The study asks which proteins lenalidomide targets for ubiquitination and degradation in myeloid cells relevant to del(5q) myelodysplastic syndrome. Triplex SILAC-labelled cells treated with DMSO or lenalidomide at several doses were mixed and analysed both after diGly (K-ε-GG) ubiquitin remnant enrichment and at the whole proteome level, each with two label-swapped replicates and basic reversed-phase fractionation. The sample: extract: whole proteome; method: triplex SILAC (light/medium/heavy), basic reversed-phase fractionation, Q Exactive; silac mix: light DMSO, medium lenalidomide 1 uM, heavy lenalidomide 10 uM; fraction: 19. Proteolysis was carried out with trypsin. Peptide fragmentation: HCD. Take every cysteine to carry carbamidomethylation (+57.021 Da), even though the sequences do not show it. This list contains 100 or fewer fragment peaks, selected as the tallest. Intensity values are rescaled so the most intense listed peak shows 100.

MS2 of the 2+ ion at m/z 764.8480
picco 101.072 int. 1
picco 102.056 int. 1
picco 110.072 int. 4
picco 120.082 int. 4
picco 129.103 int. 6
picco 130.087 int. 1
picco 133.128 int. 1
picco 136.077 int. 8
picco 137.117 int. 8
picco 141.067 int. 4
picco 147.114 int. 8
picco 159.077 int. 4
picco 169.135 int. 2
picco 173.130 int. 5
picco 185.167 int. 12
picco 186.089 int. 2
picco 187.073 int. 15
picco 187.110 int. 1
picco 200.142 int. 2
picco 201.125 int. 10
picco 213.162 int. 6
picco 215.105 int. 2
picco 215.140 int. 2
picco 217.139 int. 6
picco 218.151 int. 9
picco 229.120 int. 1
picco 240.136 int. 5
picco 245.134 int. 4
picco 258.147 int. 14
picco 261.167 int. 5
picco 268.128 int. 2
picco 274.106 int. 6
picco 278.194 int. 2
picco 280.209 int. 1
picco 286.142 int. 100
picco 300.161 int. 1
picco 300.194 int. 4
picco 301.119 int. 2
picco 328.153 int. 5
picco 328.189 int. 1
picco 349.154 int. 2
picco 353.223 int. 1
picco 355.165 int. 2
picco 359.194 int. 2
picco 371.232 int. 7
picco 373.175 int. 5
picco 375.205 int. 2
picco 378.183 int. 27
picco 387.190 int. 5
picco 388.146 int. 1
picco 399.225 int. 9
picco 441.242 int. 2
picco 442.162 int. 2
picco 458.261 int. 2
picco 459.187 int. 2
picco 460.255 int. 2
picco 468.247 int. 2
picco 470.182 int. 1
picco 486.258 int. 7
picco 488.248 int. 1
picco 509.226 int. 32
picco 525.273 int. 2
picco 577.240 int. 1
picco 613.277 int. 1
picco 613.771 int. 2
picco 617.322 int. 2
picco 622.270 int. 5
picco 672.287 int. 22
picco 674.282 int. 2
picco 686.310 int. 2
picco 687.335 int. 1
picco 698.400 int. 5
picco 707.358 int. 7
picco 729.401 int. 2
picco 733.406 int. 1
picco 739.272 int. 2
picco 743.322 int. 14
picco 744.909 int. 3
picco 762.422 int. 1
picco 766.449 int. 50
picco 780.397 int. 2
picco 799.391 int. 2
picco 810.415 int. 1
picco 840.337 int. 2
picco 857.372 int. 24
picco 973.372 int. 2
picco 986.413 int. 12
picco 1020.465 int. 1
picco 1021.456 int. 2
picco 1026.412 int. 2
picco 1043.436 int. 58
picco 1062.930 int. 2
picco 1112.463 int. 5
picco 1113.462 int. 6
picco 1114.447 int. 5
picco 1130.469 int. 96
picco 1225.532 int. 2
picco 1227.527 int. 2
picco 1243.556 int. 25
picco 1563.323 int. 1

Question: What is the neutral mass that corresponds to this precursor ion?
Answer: It is 1527.681 Da, since (m/z − 1.00728) × 2 gives that value.

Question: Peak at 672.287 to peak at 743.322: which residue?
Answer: They sit 71.035 apart, and that matches alanine (A) (residue mass 71.037).

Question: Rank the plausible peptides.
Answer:
- ADVLSGENAYMCAK (99%)

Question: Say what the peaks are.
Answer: 102.056 imm E, 129.103 y1-H2O, 130.087 y1-NH3, 136.077 imm Y, 147.114 y1, 159.077 a2, 185.167 VL-CO internal, 186.089 NA internal, 187.073 b2, 187.110 DV-CO internal, 200.142 y2-H2O, 201.125 y2-NH3, 213.162 VL internal, 215.105 DV internal, 218.151 y2, 258.147 a3, 268.128 b3-H2O, 274.106 SGE internal, 286.142 b3, 300.194 VLS internal, 301.119 GEN internal, 328.189 DVL internal, 349.154 NAY internal, 371.232 a4, 378.183 y3, 387.190 LSGE internal, 388.146 SGEN internal, 399.225 b4, 458.261 a5, 468.247 b5-H2O, 486.258 b5, 509.226 y4, 525.273 b6-H2O, 613.277 y11-H2O^2, 613.771 y11-NH3^2, 672.287 y5, 743.322 y6, 840.337 y7-NH3, 857.372 y7, 986.413 y8, 1020.465 b10, 1026.412 y9-NH3, 1043.436 y9, 1112.463 y10-H2O, 1113.462 y10-H2O M+1, 1130.469 y10, 1225.532 y11-H2O, 1243.556 y11

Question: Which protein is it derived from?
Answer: Ubiquitin carboxyl-terminal hydrolase 36 (USP36, Q9P275), residues 291 to 304.

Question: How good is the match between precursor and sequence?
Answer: That is an error of +7.6 ppm, since the calculated m/z is 764.8422.

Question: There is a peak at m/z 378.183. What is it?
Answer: The peak at m/z 378.183 is the ion y3, which here means the last 3 residues (CAK), charge 1+.

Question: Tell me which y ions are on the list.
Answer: y1, y2, y3, y4, y5, y6, y7, y8, y9, y10 and y11.